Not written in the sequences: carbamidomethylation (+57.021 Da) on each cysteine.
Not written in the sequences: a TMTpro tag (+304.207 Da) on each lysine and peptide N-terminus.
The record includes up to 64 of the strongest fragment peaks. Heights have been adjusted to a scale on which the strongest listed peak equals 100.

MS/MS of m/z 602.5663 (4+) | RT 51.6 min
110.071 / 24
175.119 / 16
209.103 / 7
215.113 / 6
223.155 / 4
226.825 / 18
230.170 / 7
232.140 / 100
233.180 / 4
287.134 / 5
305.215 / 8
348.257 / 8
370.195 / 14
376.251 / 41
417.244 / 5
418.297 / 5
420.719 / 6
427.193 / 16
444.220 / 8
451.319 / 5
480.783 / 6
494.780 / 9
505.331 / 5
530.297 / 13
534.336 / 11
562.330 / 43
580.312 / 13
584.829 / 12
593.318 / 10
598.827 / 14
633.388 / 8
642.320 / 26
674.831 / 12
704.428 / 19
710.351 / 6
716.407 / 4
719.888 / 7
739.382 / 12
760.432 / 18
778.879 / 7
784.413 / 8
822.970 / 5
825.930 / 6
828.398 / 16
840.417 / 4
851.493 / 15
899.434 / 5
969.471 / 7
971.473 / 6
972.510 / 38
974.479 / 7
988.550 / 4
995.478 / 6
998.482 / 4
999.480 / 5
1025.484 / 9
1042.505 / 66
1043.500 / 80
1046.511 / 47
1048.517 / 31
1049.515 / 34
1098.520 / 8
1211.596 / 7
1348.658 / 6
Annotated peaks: immonium H = 110.071, y1 = 175.119, y2-17 = 287.134, cleaved tag = 305.215, y6^2+ = 370.195, y3 = 417.244, b1 = 418.297, y7^2+ = 420.719, b6^2+ = 494.780, b2 = 505.331, b7^2+ = 530.297, b8^2+ = 598.827, b3 = 633.388, y11^2+ = 674.831, b4 = 704.428, y12^2+ = 710.351, b10^2+ = 719.888, y6 = 739.382, y13^2+ = 778.879, b11^2+ = 784.413, b12-18^2+ = 825.930, b5 = 851.493, y8 = 969.471, b6 = 988.550, y17^2+ = 995.478, y9 = 1098.520, y10 = 1211.596, y11 = 1348.658
Sequences that fit: {"LSQAFHAHLEETHGQIER": "99%"}
Modified residues: only the fixed ones; Error: -0.2 ppm; Explained intensity: 26%; Cleavages seen: 14 of 17; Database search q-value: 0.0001; Neutral mass: 2406.236 Da
Likely co-fragmented peptide: AWPTPDGR, charge 2, m/z 602.33; its peaks: y2 = 232.140, y4 = 444.220, b2 = 562.330, y6 = 642.320, b4 = 760.432, y7 = 828.398, b6 = 972.510

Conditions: The protease here was trypsin. The instrument in this experiment was Orbitrap Fusion Lumos.